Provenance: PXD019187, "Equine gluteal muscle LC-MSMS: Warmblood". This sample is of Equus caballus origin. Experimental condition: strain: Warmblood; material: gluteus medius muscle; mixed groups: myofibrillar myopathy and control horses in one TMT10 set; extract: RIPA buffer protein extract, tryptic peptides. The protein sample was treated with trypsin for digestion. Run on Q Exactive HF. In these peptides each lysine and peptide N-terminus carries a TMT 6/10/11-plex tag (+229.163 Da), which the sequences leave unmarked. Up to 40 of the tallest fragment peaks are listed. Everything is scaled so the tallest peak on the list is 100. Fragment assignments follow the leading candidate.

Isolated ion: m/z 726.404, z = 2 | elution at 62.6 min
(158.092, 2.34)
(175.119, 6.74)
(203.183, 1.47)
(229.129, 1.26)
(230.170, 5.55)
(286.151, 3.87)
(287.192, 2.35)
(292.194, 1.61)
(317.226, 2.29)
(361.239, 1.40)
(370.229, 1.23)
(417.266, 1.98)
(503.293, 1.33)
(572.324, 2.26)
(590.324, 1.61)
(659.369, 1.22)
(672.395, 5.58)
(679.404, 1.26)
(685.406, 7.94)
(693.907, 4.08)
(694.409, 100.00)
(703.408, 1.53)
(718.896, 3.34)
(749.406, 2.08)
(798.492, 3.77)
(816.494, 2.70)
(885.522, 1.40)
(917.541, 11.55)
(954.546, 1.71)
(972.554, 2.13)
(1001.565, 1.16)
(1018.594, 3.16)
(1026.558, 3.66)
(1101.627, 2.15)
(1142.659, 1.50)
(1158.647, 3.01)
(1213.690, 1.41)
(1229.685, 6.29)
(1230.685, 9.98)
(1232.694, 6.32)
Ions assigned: 158.092 (y1-17), 175.119 (y1), 229.129 (y2-17), 230.170 (whole tag), 286.151 (y3-17), 287.192 (b1), 370.229 (b2-64), 503.293 (y5), 572.324 (b4-64), 590.324 (y6), 685.406 (y7-18), 694.409 (prec-64^2), 703.408 (y7), 749.406 (b5), 798.492 (b6-64), 816.494 (y8), 885.522 (b7-64), 917.541 (y9), 972.554 (b8-64), 1001.565 (y10-17), 1018.594 (y10), 1101.627 (y11-64), 1142.659 (b10-64)
Peptide call: GM(ox)TTLLSSLGAR [near certain]
Theoretical neutral mass: 1450.8017 Da
Matched intensity: 75%
Backbone bonds with an ion: 8 of 11
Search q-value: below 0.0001
Source protein: 2,4-dienoyl-CoA reductase [(3E)-enoyl-CoA-producing], mitochondrial (DECR1, F6YPT0)
Protein positions: 70-81
Species: Equus caballus
Measured neutral mass: 1450.793 Da
Residues the ladder does not order: S8-A11